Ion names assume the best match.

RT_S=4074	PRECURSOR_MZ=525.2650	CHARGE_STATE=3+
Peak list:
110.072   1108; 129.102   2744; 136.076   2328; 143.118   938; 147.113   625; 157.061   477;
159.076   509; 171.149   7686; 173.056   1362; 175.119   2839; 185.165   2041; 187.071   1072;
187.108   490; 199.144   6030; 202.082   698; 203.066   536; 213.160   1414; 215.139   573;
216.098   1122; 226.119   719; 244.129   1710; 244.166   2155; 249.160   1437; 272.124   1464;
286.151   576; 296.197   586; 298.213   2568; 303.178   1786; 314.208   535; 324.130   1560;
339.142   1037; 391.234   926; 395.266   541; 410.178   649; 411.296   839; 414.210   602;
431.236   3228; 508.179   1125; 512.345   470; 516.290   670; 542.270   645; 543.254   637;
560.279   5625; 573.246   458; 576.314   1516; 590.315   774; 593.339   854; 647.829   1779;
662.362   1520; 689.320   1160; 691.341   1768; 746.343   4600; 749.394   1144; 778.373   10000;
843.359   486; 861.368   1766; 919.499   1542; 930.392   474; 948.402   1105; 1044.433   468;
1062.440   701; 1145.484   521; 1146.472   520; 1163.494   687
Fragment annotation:
y1	175.12
y2	303.18
y3	431.24
y4	560.28
y5	689.32
y6	746.34
y7	861.37
y8	948.40
y9	1062.44
y10	1163.49
b2	199.14
b3	298.21
b4	411.30
b5	512.35
y2-17	286.15
y3-17	414.21
y4-18	542.27
y4-17	543.25
y7-18	843.36
y8-18	930.39
y9-18	1044.43
y10-18	1145.48
y10-17	1146.47
y10-18^2	573.25
a2	171.15
internal-GE-28	159.08
internal-VL-28	185.17
internal-GE	187.07
internal-NS	202.08
internal-SD	203.07
internal-VL	213.16
internal-LT	215.14
internal-TN	216.10
internal-VLT-18	296.20
internal-VLT	314.21
Proposed peptides:
1) VVVLTNSDGEEQQR (prob. 99%)
Mods: none
Formula: C64H108N20O26
Mass error: -0.8 ppm
Intensity explained: 55%
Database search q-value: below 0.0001
Protein's organism: Drosophila melanogaster
Residues the ladder does not order: none
Another precursor seems to contribute: DGVSDGQFPK, charge 2, m/z 525.25; its peaks: y1 147.11, b2 173.06, y2 244.17, b3 272.12, y3 391.23, y5 576.31, y6 691.34, y7 778.37

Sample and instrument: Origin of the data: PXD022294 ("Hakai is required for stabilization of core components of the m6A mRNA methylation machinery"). The sample was prepared from Drosophila melanogaster. Experimental condition: strain: S2R+; material: cells; genotype: control knockdown (lacZ dsRNA). Proteolysis was carried out with trypsin. Instrument: Q Exactive Plus, HCD.